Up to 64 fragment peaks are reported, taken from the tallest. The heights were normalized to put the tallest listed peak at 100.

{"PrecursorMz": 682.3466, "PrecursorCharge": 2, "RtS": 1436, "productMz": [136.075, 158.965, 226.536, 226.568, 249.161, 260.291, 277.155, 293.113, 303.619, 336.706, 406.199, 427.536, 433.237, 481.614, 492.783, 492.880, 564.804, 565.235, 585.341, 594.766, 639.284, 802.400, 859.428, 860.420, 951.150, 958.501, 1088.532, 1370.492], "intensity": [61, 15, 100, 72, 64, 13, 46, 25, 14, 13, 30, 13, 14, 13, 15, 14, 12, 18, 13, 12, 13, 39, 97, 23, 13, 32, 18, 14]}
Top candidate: IYEVGPSGQTQGK
Probability correct: 90%
Precursor error: +0.5 ppm
Protein match: Poly+ RNA export protein (FOMPIDRAFT_158690, S8FJY3)
Position in protein: 55-67
Neutral mass: 1362.679 Da
Stretches of unproven order: I1-Y2, P6-Q9, T10-K13
Labelled peaks:
- Y immonium, 136.08
- a2, 249.16
- b2, 277.16
- int. YE, 293.11
- b3, 406.20
- y4, 433.24
- y8, 802.40
- y9, 859.43
- y10, 958.50

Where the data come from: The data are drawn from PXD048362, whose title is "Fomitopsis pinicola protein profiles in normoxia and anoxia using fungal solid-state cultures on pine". The sample derives from Fomitopsis pinicola. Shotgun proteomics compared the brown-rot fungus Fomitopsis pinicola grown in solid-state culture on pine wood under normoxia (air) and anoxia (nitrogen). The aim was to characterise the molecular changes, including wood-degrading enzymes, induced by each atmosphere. Protease: trypsin. For these measurements the instrument was Orbitrap Exploris 480.